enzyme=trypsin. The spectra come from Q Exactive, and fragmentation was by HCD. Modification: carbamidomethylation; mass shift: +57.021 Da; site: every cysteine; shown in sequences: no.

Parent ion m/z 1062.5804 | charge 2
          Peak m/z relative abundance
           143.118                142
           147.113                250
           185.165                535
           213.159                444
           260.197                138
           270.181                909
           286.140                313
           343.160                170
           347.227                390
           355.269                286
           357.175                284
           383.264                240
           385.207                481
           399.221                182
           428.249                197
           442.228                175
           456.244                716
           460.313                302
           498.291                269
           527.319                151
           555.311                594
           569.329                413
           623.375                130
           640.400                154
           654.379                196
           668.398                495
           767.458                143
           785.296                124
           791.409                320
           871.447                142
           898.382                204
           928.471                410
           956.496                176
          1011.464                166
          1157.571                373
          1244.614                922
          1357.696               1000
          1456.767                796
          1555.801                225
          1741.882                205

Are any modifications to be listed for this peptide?
Negative.

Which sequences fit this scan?
IVGIDAVVLSTQHSEDISLK (confidence 0.99)

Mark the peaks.
147.113 is y1, 185.165 is a2, 213.159 is b2, 260.197 is y2, 270.181 is b3, 286.140 is int(GID), 347.227 is y3, 355.269 is a4, 357.175 is int(GIDA), 383.264 is b4, 385.207 is int(VGID), 399.221 is int(IDAV), 460.313 is y4, 498.291 is b5, 569.329 is b6, 640.400 is a7, 668.398 is b7, 767.458 is b8, 791.409 is y7, 871.447 is y16^2, 928.471 is y8, 956.496 is y18^2, 1157.571 is y10, 1244.614 is y11, 1357.696 is y12, 1456.767 is y13, 1741.882 is y16

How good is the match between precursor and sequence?
Error -0.5 ppm vs. calculated m/z 1062.5810.